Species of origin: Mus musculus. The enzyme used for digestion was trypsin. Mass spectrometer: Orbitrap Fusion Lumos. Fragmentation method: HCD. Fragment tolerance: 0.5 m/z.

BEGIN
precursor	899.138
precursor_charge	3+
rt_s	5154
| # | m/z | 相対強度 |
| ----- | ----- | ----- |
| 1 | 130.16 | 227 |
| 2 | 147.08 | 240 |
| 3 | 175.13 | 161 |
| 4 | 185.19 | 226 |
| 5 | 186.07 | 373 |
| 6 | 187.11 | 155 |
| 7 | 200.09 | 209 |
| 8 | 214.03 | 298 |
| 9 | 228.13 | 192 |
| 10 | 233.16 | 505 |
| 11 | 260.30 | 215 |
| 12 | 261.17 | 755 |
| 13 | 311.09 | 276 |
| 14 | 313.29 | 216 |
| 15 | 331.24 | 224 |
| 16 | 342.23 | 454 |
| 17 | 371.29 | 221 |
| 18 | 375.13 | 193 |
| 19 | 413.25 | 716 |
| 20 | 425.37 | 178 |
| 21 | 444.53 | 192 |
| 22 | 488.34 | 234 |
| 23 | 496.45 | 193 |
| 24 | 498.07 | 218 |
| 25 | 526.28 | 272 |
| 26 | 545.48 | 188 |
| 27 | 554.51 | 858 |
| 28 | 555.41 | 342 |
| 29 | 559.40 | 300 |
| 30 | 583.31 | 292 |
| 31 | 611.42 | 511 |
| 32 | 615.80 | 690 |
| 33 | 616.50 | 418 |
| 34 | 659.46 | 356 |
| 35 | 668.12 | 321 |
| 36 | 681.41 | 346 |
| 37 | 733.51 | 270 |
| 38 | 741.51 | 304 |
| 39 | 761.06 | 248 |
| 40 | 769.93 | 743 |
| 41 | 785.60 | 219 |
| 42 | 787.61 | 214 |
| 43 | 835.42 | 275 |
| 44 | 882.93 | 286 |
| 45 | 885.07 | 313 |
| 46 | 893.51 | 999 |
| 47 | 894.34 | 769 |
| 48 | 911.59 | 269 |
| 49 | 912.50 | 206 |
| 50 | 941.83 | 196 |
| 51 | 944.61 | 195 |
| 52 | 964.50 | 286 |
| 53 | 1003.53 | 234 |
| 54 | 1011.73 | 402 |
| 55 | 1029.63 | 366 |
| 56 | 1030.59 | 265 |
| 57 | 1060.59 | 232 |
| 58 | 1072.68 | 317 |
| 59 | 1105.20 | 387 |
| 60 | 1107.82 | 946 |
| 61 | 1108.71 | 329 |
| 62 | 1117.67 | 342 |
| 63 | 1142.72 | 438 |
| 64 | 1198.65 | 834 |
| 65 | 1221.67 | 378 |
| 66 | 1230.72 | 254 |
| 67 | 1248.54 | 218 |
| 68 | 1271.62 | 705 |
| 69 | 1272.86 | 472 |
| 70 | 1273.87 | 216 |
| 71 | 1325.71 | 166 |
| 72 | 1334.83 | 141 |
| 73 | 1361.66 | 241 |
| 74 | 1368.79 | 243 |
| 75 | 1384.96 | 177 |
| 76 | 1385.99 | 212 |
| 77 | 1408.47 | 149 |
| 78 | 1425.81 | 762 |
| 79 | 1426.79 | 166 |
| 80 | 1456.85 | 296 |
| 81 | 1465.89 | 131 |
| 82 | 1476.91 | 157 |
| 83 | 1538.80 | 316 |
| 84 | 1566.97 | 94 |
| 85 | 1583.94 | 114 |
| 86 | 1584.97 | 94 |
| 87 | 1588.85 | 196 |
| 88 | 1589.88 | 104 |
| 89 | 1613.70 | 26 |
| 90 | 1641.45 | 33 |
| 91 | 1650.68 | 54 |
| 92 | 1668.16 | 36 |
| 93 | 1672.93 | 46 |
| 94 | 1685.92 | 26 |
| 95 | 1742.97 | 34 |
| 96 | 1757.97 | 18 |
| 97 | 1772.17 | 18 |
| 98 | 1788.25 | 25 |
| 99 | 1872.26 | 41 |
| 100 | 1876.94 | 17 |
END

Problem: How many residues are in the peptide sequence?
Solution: Peptide length = 23 residues.

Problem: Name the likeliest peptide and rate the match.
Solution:
#1 NREEVIFDNLMLNPVSQLSHAIR (prob. 99%)

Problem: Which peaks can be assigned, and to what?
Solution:
175.13,y1
371.29,b6²⁺
496.45,y4
554.51,y10²⁺
559.40,b9²⁺
583.31,y5
611.42,y11²⁺
615.80,b10²⁺
668.12,y12²⁺
681.41,b11²⁺
733.51,y13²⁺
741.51,b6
911.59,y8
1003.53,b8
1107.82,y10
1108.71,y10 M+1
1117.67,b9
1221.67,y11
1230.72,b10
1334.83,y12
1361.66,b11
1465.89,y13
1588.85,b13
1589.88,b13 M+1
1685.92,b14

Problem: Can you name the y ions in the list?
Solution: y1, y4, y5, y8, y10, y11, y12 and y13.